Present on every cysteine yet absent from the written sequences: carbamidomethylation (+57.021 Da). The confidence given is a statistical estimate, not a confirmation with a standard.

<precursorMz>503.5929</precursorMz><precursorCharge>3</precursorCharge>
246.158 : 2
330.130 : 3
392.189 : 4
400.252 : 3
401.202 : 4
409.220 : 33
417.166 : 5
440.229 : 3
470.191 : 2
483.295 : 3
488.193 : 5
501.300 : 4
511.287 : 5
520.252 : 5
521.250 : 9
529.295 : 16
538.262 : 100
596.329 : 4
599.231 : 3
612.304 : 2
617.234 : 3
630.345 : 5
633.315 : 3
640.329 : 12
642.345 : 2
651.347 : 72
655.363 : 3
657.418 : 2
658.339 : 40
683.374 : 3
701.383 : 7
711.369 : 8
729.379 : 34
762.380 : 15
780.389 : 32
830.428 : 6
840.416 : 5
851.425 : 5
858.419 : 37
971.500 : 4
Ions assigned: 246.158: y2 | 330.130: int. AEE | 392.189: y3-NH3 | 400.252: b4 | 401.202: int. LSAE | 409.220: y3 | 501.300: a5 | 511.287: b5-H2O | 520.252: y4-H2O | 529.295: b5 | 538.262: y4 | 630.345: a6 | 640.329: b6-H2O | 651.347: y5 | 658.339: b6 | 701.383: a7 | 711.369: b7-H2O | 729.379: b7 | 762.380: y6-H2O | 780.389: y6 | 830.428: a8 | 840.416: b8-H2O | 851.425: y7 | 858.419: b8 | 971.500: b9
Rank 1: KLSAEEAEIEYAR - very high, 99%
Formula: C65H105N17O24
Mass error: +3.3 ppm
Share of listed intensity explained: 90%
Protein match: Trigger factor, N-terminal domain protein (Fjoh_1701, A5FJ86)
Residues: 323-335
Organism: Flavobacterium johnsoniae

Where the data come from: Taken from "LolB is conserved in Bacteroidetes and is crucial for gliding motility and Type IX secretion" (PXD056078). The sample was obtained from Flavobacterium johnsoniae. Proteins were digested with trypsin. Data acquired on timsTOF Pro.